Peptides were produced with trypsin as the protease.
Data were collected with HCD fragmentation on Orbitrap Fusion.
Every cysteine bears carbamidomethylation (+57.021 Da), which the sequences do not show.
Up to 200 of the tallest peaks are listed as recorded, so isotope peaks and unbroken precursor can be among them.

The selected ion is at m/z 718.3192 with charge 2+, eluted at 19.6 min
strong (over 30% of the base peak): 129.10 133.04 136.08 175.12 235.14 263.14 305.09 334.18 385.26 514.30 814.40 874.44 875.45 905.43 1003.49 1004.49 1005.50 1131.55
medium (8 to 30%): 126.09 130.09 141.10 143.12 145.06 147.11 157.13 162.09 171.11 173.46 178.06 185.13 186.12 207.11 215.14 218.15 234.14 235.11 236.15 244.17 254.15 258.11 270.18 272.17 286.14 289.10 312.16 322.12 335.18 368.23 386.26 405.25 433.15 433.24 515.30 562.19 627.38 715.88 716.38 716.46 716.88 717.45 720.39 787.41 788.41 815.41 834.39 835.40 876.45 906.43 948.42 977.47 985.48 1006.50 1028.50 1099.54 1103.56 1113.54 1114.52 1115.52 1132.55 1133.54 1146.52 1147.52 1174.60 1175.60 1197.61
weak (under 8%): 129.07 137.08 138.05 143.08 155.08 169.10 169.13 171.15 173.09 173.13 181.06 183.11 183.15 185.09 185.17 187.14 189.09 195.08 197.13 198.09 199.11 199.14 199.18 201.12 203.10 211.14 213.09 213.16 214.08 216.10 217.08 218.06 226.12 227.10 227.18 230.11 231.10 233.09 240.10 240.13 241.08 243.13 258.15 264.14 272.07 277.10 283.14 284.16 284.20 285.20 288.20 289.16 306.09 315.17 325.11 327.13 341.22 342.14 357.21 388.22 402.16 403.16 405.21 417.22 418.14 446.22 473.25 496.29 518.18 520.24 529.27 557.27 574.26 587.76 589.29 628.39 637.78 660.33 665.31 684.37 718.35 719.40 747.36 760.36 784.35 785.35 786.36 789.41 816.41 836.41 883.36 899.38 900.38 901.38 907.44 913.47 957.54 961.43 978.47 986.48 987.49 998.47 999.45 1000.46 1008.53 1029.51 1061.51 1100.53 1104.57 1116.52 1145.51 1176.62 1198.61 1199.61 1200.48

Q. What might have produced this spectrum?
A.
#1 SGCQESCIEPIR, 0.99

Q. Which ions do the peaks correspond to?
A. 133.04 = imm. C(cam); 145.06 = b2; 175.12 = y1; 277.10 = a3; 288.20 = y2; 305.09 = b3; 306.09 = b3 13C; 368.23 = y3-NH3; 385.26 = y3; 386.26 = y3 13C; 403.16 = CIE internal; 418.14 = CQE internal; 433.15 = b4; 496.29 = y4-H2O; 514.30 = y4; 515.30 = y4 13C; 557.27 = y9-H2O++; 562.19 = b5; 627.38 = y5; 628.39 = y5 13C; 637.78 = y10-NH3++; 787.41 = y6; 788.41 = y6 13C; 789.41 = y6 13C2; 874.44 = y7; 875.45 = y7 13C; 876.45 = y7 13C2; 985.48 = y8-H2O; 986.48 = y8-H2O 13C; 987.49 = y8-H2O 13C2; 1003.49 = y8; 1004.49 = y8 13C; 1005.50 = y8 13C2; 1006.50 = y8 13C3; 1113.54 = y9-H2O; 1114.52 = y9-NH3; 1115.52 = y9-NH3 13C; 1116.52 = y9-NH3 13C2; 1131.55 = y9; 1132.55 = y9 13C; 1133.54 = y9 13C2

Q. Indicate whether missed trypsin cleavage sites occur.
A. No.